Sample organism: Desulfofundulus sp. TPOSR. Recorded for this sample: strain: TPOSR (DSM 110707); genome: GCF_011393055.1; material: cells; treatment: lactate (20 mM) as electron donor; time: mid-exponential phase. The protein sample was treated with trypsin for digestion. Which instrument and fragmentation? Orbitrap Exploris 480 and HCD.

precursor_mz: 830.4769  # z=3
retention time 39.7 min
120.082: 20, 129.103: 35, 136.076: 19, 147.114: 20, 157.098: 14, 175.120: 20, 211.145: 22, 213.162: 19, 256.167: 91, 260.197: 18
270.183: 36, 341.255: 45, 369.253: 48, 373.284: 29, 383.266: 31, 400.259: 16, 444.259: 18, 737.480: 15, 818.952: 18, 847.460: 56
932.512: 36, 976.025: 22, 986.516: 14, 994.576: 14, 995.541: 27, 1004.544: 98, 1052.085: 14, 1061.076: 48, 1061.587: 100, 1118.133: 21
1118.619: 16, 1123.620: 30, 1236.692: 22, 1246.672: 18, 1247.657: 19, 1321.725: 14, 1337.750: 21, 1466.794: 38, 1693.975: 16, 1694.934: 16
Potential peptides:
  VGVILGSGIGGIETLEEQHQVLLK [0.99]
Modified residues: none
Molecular formula: C111H189N29O35
Monoisotopic mass: 2488.3901 Da
Mass error: +7.5 ppm
Matched intensity: 79%
Neutral mass: 2488.409 Da
Order not shown by the fragments: V1-G2, G8-I9, G11-I12, E17-Q18, H19-V21
Matched peaks:
120.082: 20 ?, 129.103: 35 a2, 136.076: 19 ?, 147.114: 20 y1, 157.098: 14 b2, 175.120: 20 ?, 211.145: 22 ?, 213.162: 19 int VI, 256.167: 91 b3, 260.197: 18 y2
270.183: 36 int GVI, 341.255: 45 a4, 369.253: 48 b4, 373.284: 29 y3, 383.266: 31 int GVIL, 400.259: 16 ?, 444.259: 18 ?, 737.480: 15 y6, 818.952: 18 y14(2+), 847.460: 56 y15(2+)
932.512: 36 y17(2+), 976.025: 22 y18(2+), 986.516: 14 ?, 994.576: 14 y8, 995.541: 27 y19-H2O(2+), 1004.544: 98 y19(2+), 1052.085: 14 y20-H2O(2+), 1061.076: 48 y20(2+), 1061.587: 100 y20(2+) iso1, 1118.133: 21 ?
1118.619: 16 ?, 1123.620: 30 y9, 1236.692: 22 y10, 1246.672: 18 ?, 1247.657: 19 ?, 1321.725: 14 ?, 1337.750: 21 y11, 1466.794: 38 y12, 1693.975: 16 ?, 1694.934: 16 ?